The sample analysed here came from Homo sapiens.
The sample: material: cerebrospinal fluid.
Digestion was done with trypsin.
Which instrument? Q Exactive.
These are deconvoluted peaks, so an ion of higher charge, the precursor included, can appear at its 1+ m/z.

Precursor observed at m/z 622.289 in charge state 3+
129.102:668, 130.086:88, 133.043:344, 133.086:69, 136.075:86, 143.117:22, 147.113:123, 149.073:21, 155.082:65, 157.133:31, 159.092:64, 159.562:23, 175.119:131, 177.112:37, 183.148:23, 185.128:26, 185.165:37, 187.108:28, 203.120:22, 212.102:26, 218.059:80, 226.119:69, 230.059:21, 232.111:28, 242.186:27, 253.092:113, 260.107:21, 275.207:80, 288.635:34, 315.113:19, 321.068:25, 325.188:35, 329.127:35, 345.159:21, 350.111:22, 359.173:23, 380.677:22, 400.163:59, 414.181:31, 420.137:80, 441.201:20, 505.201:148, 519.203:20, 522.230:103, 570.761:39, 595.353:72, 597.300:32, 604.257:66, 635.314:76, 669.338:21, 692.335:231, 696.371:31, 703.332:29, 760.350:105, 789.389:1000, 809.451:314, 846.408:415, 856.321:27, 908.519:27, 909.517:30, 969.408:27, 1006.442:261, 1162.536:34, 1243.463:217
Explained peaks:
| m/z | ion |
|---|---|
| 133.043 | immonium C(cam) |
| 155.082 | internal GP |
| 157.133 | a2 |
| 159.092 | immonium W |
| 175.119 | y1 |
| 185.128 | b2 |
| 212.102 | internal GPG |
| 218.059 | internal C[+57.0215]G |
| 232.111 | internal C[+57.0215]V-CO |
| 260.107 | internal C[+57.0215]V |
| 315.113 | internal C[+57.0215]GP |
| 321.068 | internal C[+57.0215]C[+57.0215] |
| 325.188 | internal GPGL |
| 345.159 | b3 |
| 359.173 | internal C[+57.0215]VV |
| 414.181 | internal VC[+57.0215]GP |
| 420.137 | internal C[+57.0215]C[+57.0215]V |
| 505.201 | y3-NH3 |
| 519.203 | internal C[+57.0215]C[+57.0215]VV |
| 522.230 | y3 |
| 604.257 | b5 |
| 635.314 | y4 |
| 692.335 | y5 |
| 703.332 | b6 |
| 760.350 | b7 |
| 789.389 | y6 |
| 846.408 | y7 |
| 1006.442 | y8 |
| 1162.536 | y10 |
Sequence: LAC[+57.0215]C[+57.0215]VVGVC[+57.0215]GPGLW[+31.9898]ER
Estimated probability: 0.90
Formula: C78H125N23O24S3 | Explained intensity: 58% | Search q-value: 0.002 | From protein: Extracellular superoxide dismutase [Cu-Zn] (SOD3, P08294) | Protein positions: 205-220 | Taxon: Homo sapiens | Observed mass: 1863.845 Da